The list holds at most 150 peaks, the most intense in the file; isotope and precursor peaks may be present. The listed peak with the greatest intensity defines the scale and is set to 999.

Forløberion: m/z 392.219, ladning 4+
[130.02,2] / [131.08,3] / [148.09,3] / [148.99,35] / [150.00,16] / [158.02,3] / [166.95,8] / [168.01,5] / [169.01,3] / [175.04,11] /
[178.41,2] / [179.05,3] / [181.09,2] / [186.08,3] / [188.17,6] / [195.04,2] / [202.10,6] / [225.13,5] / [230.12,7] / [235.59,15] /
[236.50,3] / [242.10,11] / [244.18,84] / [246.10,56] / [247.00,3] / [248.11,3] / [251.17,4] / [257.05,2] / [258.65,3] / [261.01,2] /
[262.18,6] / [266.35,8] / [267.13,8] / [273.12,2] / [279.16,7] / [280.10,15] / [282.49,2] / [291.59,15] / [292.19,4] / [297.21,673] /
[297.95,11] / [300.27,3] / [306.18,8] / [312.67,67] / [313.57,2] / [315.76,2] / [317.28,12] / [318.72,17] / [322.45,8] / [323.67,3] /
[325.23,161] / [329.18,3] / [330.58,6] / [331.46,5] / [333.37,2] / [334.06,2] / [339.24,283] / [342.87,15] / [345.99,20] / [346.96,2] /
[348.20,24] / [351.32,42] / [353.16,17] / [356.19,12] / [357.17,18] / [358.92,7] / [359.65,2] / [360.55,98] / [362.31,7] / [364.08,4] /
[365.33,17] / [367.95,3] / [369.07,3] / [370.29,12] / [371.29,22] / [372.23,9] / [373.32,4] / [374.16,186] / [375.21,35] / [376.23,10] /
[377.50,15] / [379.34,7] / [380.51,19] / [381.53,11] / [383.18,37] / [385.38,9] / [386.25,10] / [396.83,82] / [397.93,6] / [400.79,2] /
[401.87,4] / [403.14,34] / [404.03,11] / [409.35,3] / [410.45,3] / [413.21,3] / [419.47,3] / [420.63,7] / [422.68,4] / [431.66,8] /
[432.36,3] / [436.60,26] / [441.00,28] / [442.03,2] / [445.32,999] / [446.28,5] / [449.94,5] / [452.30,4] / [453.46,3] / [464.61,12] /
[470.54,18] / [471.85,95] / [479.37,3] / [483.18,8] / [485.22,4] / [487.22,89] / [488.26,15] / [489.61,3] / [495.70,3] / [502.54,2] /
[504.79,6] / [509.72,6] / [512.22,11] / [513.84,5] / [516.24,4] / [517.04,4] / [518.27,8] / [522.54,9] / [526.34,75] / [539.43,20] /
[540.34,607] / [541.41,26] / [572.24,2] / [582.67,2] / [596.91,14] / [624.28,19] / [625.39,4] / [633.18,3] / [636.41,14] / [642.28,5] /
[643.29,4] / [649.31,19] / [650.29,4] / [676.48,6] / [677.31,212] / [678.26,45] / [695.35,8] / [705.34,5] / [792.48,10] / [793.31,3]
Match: (+229.16)-YFHPPAHLQAR, very high, 99%
Modifications: a TMT 6/10/11-plex tag on the N-terminus
Calculated mass: 1564.8466 Da
Explained intensity: 73%
Taxon: Homo sapiens
Precursor neutral mass: 1564.847 Da
Ions assigned: 244.18 is y4^2; 246.10 is y2; 297.21 is y8^3; 312.67 is y5^2; 339.24 is b3^2; 348.20 is y6^2; 360.55 is b7^3; 374.16 is y3; 375.21 is y3 iso1; 396.83 is y7^2; 445.32 is y8^2; 471.85 is b6^2; 487.22 is y4; 488.26 is y4 iso1; 540.34 is b7^2 or b2; 677.31 is b3; 678.26 is b3 iso1

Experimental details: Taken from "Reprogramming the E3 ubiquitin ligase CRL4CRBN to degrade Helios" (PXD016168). Sampled organism(s): Homo sapiens. Conditions of this sample: run type: fraction series; strain: Jurkat; material: cells; health: T-cell acute lymphoblastic leukemia cell line; time: 4 hours; tmt channels: vehicle (DMSO) x3, ALV1 1 µM, ALV2 1 µM; fraction: 1. Proteolysis was carried out with trypsin. Peptides were fragmented with CID and the spectra were recorded on Orbitrap Fusion Lumos. MS2 resolution: low (0.5 m/z tolerance).